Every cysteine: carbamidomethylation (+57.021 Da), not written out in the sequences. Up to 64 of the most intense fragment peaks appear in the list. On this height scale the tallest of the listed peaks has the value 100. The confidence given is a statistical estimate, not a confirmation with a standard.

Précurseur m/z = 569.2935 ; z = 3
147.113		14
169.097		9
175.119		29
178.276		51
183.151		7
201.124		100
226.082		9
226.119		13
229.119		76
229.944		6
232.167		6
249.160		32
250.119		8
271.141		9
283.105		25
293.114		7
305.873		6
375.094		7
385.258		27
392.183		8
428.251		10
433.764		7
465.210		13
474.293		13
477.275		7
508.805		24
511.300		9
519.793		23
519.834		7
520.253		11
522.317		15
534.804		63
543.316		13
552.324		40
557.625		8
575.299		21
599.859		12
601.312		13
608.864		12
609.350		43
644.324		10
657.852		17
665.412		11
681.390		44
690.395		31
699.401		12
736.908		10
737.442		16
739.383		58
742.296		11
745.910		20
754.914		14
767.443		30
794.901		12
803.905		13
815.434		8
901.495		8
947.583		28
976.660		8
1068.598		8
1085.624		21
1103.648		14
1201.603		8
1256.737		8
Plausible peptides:
1. VEYISS[Phospho]PLKSHPLR: 98%
Mods: phosphorylation on S6; Formula: C74H121N20O24P; Calculated monoisotopic mass: 1704.8600 Da; Precursor mass error: -0.8 ppm; Intensity explained: 49%; Bond coverage: 10 of 13; Precursor neutral mass: 1704.859 Da
Annotation: y1 175.119 | y3 385.258 | y4 522.317 | y5 609.350 | y6 737.442 | y8 947.583 | y8++ 474.293 | y10 1201.603 | y10++ 601.312 | y11++ 657.852 | y12++ 739.383 | y13++ 803.905 | b2 229.119 | b3 392.183 | y9-H3PO4++ 508.805 | y10-H3PO4++ 552.324 | y11-H3PO4++ 608.864 | y12-H3PO4++ 690.395 | y13-H3PO4++ 754.914 | y13-H2O++ 794.901 | a2 201.124 | int. EY 293.114

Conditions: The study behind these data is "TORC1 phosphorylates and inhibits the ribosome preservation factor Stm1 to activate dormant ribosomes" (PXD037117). Organisms in this study: Saccharomyces cerevisiae and Homo sapiens. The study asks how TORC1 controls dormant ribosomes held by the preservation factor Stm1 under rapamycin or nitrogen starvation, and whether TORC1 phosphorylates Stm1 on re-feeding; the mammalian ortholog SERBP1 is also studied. The sample: extract: phosphopeptides (Fe(III)-IMAC enrichment). Acquisition was done on Orbitrap Fusion Lumos.